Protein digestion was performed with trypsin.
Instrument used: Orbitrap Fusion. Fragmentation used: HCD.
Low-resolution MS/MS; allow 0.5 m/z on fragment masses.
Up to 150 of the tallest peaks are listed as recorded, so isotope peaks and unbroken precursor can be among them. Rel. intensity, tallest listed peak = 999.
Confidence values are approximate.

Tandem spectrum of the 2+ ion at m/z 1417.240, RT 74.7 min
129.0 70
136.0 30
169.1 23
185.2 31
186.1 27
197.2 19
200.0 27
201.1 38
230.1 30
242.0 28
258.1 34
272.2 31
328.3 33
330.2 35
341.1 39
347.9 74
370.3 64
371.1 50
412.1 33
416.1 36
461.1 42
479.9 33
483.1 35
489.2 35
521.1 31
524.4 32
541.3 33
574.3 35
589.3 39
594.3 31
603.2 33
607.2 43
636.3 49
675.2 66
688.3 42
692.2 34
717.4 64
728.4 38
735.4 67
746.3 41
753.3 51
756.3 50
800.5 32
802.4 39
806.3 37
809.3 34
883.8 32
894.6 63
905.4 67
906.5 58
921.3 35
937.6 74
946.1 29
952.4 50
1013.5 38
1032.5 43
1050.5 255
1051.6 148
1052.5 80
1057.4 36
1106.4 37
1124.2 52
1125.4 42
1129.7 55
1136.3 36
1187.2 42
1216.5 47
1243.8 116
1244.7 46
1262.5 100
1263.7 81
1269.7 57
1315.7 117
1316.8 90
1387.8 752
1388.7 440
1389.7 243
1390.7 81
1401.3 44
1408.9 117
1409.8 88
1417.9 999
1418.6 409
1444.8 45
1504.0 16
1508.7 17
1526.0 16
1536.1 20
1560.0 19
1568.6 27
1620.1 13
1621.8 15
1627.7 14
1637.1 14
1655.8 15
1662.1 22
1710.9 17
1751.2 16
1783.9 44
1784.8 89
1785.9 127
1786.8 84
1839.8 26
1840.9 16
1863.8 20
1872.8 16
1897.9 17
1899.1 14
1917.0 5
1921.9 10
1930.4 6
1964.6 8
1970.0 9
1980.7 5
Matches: {"MSELQYGKIPELEKQLEAATQLEGK": "99%"}
Modified residues: none; Calculated monoisotopic mass: 2832.4579 Da; Share of listed intensity explained: 22%; Cleavages seen: 11 of 24; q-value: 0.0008; Neutral mass: 2832.465 Da; Order not shown by the fragments: M1-E3, Y6-G7, P10-L12, K14-A18, Q21-K25
Peak annotations: 129.0 y1-H2O, 136.0 immonium Y, 201.1 b2-H2O, 330.2 b3-H2O, 347.9 b3, 461.1 b4, 574.3 y5, 589.3 b5, 675.2 y6, 728.4 y7-H2O, 735.4 b6-NH3, 746.3 y7, 800.5 y8-NH3, 809.3 b7, 937.6 b8, 1032.5 b9-H2O, 1050.5 b9, 1051.6 b9 isotope, 1129.7 b10-H2O, 1187.2 y21 2+, 1243.8 y22 2+, 1315.7 y12, 1316.8 y12 isotope, 1444.8 y13, 1783.9 y16